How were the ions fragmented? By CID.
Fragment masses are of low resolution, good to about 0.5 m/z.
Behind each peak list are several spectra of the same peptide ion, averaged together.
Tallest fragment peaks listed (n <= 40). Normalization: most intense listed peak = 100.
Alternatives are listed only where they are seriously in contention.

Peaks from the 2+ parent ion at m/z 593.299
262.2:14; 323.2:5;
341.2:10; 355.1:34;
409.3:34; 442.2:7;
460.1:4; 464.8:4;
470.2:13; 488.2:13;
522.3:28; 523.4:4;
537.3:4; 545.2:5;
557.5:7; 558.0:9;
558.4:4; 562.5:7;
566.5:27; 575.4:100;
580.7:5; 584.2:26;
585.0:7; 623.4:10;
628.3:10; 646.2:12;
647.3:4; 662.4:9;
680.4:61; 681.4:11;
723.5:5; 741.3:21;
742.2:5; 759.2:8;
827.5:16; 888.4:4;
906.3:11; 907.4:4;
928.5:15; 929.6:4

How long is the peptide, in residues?
The peptide is 10 residues long.

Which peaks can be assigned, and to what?
262.2,y2 +SR
409.3,y3 +F
522.3,y4 +L
623.4,y5 +T
680.4,y6 +G
827.5,y7 +F
928.5,y8 +T
464.8,y8²⁺
662.4,y6-H2O
341.2,b3-H2O
488.2,b4-H2O
545.2,b5-H2O
584.2,parent-H2O²⁺
523.4,y4 13C
681.4,y6 13C
929.6,y8 13C

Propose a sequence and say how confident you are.
1) EQTFGTLFSR [99%]